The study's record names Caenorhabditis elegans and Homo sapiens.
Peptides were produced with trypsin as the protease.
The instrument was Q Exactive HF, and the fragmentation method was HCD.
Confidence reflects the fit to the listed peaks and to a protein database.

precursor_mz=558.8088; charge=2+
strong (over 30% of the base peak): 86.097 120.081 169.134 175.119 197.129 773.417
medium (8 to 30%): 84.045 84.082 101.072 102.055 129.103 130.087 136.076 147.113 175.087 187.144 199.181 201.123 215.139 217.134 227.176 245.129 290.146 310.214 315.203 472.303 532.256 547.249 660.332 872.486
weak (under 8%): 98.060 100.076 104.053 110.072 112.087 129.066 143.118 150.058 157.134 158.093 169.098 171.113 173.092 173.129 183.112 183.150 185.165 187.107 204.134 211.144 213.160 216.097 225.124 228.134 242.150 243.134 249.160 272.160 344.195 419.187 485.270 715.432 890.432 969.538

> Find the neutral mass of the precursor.
First m/z − 1.00728, then × 2: 1115.603 Da.

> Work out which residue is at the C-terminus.
Arginine, i.e. R.

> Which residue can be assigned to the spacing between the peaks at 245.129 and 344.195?
gap=99.066; residue=valine (V); residue mass=99.068

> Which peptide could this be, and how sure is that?
FPVLLQEDR
P(correct): 0.99

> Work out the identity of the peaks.
| m/z | ion |
|---|---|
| 175.119 | y1 |
| 290.146 | y2 |
| 419.187 | y3 |
| 547.249 | y4 |
| 660.332 | y5 |
| 773.417 | y6 |
| 872.486 | y7 |
| 969.538 | y8 |
| 485.270 | y8(2+) |
| 245.129 | b2 |
| 344.195 | b3 |
| 158.093 | y1-NH3 |
| 217.134 | a2 |
| 169.134 | internal PV-CO |
| 185.165 | internal VL-CO |
| 197.129 | internal PV |
| 199.181 | internal LL-CO |
| 213.160 | internal VL |
| 227.176 | internal LL |
| 242.150 | internal LQ |
| 310.214 | internal PVL |
| 84.045 | immonium E-H2O |
| 86.097 | immonium L/I |
| 101.072 | immonium Q |
| 102.055 | immonium E |
| 112.087 | immonium R-NH3 |
| 120.081 | immonium F |

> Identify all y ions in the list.
y1, y2, y3, y4, y5, y6, y7 and y8.

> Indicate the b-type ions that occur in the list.
b2 and b3.